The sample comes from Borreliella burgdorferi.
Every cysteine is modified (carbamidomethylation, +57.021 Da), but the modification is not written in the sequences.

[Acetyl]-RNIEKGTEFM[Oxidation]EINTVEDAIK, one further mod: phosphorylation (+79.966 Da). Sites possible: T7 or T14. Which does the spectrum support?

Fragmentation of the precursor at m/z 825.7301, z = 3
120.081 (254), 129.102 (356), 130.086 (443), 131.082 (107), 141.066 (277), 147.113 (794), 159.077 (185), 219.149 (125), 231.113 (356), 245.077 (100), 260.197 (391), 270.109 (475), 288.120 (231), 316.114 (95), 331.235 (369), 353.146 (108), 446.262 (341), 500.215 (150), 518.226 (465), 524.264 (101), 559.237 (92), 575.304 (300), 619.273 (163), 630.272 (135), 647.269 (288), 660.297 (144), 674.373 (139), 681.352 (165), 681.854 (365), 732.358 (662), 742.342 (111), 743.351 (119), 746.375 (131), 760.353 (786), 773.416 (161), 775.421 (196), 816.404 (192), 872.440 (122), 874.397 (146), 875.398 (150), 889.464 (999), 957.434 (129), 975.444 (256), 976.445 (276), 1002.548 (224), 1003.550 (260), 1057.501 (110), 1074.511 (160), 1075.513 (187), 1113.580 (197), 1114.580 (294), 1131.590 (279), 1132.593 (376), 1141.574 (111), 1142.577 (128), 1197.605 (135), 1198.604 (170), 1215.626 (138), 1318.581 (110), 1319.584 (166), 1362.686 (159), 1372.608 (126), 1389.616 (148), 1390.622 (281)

For y(8) at 889.464, y(9) at 1002.548 and y(10) at 1131.590, T7 gives a match and placement on T14 gives none. Result: site T7, [Acetyl]-RNIEKGT[Phospho]EFM[Oxidation]EINTVEDAIK.

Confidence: 90%
Matched peaks: {"y(8)": 889.464, "y(1)": 147.113, "y(1)-NH3": 130.086, "y(2)": 260.197, "y(10) iso1": 1132.593, "y(3)": 331.235, "y(1)-H2O": 129.102, "y(4)": 446.262, "y(5)": 575.304, "y(10)": 1131.590, "y(9) iso1": 1003.550, "immonium F": 120.081, "y(9)": 1002.548, "y(10)-H2O": 1113.580, "y(7)": 775.421, "y(6)": 674.373, "y(8)-NH3": 872.440, "int(EDA)": 316.114}